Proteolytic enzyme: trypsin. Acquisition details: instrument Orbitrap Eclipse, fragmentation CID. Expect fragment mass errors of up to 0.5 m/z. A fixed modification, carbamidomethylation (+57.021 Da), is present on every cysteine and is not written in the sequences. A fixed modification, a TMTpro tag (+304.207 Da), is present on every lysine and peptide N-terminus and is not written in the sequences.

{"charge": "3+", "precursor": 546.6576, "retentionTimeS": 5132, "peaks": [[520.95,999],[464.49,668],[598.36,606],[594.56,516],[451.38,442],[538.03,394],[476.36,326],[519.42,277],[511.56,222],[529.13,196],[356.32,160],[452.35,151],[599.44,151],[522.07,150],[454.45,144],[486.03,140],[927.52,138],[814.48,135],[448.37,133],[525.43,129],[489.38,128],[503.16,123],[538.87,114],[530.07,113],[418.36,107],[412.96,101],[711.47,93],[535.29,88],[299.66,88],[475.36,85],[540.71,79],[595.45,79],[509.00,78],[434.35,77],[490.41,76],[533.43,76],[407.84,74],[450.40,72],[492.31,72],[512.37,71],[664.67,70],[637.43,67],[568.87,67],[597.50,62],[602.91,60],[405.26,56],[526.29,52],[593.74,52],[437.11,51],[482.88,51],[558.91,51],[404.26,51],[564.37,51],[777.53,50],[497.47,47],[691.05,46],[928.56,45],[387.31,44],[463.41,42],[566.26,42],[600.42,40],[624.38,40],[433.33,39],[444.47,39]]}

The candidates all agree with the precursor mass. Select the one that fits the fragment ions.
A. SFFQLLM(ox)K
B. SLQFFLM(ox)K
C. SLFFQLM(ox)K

A, peptide SFFQLLM(ox)K. b and y ion matches: 10 for A, 7 for B and 6 for C.

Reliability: 99%
What each peak is: 299.66 (y2++), 356.32 (y3++), 407.84 (b4++), 412.96 (y4++), 433.33 (y1-H2O), 451.38 (y1), 452.35 (y1 isotope), 464.49 (b5++), 520.95 (b6++), 594.56 (b7++), 598.36 (y2), 599.44 (y2 isotope), 711.47 (y3), 814.48 (b4), 927.52 (b5), 928.56 (b5 isotope)